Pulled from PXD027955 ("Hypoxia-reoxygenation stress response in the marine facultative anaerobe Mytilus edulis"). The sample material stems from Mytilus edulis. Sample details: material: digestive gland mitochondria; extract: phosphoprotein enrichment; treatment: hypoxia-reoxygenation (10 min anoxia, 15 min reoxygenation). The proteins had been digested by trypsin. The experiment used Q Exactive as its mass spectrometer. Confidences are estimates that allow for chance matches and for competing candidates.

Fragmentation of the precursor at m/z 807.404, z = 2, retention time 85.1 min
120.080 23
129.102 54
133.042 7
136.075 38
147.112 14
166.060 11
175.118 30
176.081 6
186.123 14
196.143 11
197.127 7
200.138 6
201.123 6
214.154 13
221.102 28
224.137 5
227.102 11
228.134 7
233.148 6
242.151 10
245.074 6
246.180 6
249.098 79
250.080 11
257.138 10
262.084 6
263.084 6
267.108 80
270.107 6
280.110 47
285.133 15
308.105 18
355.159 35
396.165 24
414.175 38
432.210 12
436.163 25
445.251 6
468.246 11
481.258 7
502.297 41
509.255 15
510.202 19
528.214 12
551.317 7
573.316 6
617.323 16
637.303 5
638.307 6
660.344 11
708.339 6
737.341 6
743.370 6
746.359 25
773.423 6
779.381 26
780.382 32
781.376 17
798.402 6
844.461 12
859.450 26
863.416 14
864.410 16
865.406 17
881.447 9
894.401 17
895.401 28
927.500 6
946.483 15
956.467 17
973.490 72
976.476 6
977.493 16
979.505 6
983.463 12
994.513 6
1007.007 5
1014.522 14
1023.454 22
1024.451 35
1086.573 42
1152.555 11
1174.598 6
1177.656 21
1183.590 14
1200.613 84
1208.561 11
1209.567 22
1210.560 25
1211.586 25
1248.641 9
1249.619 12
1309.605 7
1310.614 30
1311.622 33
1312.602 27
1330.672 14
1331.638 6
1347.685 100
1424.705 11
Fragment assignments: 175.118 = y1+ | 502.297 = y4+ | 617.323 = y5+ | 746.359 = y6+ | 859.450 = y7+ | 973.490 = y8+ | 1086.573 = y9+ | 1200.613 = y10+ | 1347.685 = y11+ | 267.108 = b2+ | 414.175 = b3+ | 528.214 = b4+ | 956.467 = y8-NH3+ | 1183.590 = y10-NH3+ | 249.098 = b2-H2O+ | 396.165 = b3-H2O+ | 510.202 = b4-H2O+ | 737.341 = b6-H2O+ | 200.138 = int. NI-CO | 228.134 = int. NI | 245.074 = int. ED | 257.138 = int. HF-CO | 285.133 = int. HF | 120.080 = F immonium
Candidate sequences:
1. EHFNINLEDEVVR [90%]
Modifications: none; Share of listed intensity explained: 42%; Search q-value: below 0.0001; Precursor neutral mass: 1612.793 Da; Residues the ladder does not order: E1-H2, E10-V12